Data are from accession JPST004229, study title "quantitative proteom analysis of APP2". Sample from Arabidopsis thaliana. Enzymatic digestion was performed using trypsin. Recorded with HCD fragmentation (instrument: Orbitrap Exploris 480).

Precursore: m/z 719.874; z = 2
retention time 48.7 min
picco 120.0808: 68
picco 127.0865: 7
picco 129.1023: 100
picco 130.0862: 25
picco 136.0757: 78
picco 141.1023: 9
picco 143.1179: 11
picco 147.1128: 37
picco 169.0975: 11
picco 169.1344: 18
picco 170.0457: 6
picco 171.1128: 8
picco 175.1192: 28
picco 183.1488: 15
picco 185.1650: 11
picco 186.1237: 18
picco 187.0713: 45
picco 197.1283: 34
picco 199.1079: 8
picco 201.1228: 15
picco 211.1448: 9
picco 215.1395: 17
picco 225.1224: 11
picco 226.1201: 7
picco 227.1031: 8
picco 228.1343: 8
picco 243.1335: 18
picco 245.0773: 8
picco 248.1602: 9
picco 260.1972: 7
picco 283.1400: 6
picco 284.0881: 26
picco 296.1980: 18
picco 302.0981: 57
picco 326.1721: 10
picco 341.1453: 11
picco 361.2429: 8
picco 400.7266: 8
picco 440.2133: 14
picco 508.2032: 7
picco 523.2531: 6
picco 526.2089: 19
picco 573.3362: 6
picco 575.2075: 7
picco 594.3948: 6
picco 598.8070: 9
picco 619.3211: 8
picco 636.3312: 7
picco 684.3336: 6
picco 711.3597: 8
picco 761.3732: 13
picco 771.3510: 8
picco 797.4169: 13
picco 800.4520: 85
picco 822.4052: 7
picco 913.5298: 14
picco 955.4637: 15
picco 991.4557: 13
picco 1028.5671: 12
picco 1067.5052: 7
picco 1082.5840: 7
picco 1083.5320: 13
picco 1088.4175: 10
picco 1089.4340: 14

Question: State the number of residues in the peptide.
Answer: 13 residues long.

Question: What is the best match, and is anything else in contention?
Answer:
* (pyro)-QIGEDLPENVTLK, 0.99

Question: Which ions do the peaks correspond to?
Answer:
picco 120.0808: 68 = unknown
picco 127.0865: 7 = unknown
picco 129.1023: 100 = y1-18
picco 130.0862: 25 = y1-17
picco 136.0757: 78 = unknown
picco 141.1023: 9 = unknown
picco 143.1179: 11 = unknown
picco 147.1128: 37 = y1
picco 169.0975: 11 = unknown
picco 169.1344: 18 = unknown
picco 170.0457: 6 = unknown
picco 171.1128: 8 = unknown
picco 175.1192: 28 = unknown
picco 183.1488: 15 = unknown
picco 185.1650: 11 = unknown
picco 186.1237: 18 = unknown
picco 187.0713: 45 = unknown
picco 197.1283: 34 = a2
picco 199.1079: 8 = unknown
picco 201.1228: 15 = unknown
picco 211.1448: 9 = unknown
picco 215.1395: 17 = unknown
picco 225.1224: 11 = b2
picco 226.1201: 7 = unknown
picco 227.1031: 8 = unknown
picco 228.1343: 8 = unknown
picco 243.1335: 18 = unknown
picco 245.0773: 8 = unknown
picco 248.1602: 9 = unknown
picco 260.1972: 7 = y2
picco 283.1400: 6 = unknown
picco 284.0881: 26 = int(GED-18)
picco 296.1980: 18 = unknown
picco 302.0981: 57 = int(GED)
picco 326.1721: 10 = int(DLP)
picco 341.1453: 11 = int(PEN)
picco 361.2429: 8 = y3
picco 400.7266: 8 = y7^2
picco 440.2133: 14 = int(PENV)
picco 508.2032: 7 = b5-18
picco 523.2531: 6 = unknown
picco 526.2089: 19 = b5
picco 573.3362: 6 = unknown
picco 575.2075: 7 = unknown
picco 594.3948: 6 = unknown
picco 598.8070: 9 = y11-18^2
picco 619.3211: 8 = unknown
picco 636.3312: 7 = unknown
picco 684.3336: 6 = unknown
picco 711.3597: 8 = precursor-17^2
picco 761.3732: 13 = unknown
picco 771.3510: 8 = unknown
picco 797.4169: 13 = unknown
picco 800.4520: 85 = y7
picco 822.4052: 7 = unknown
picco 913.5298: 14 = y8
picco 955.4637: 15 = unknown
picco 991.4557: 13 = unknown
picco 1028.5671: 12 = y9
picco 1067.5052: 7 = unknown
picco 1082.5840: 7 = unknown
picco 1083.5320: 13 = unknown
picco 1088.4175: 10 = unknown
picco 1089.4340: 14 = unknown

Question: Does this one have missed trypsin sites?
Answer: No missed cleavages.

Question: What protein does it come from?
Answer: Omega-6 fatty acid desaturase, chloroplastic (FAD6, P46312), residues 96 to 108.

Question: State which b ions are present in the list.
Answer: b2 and b5.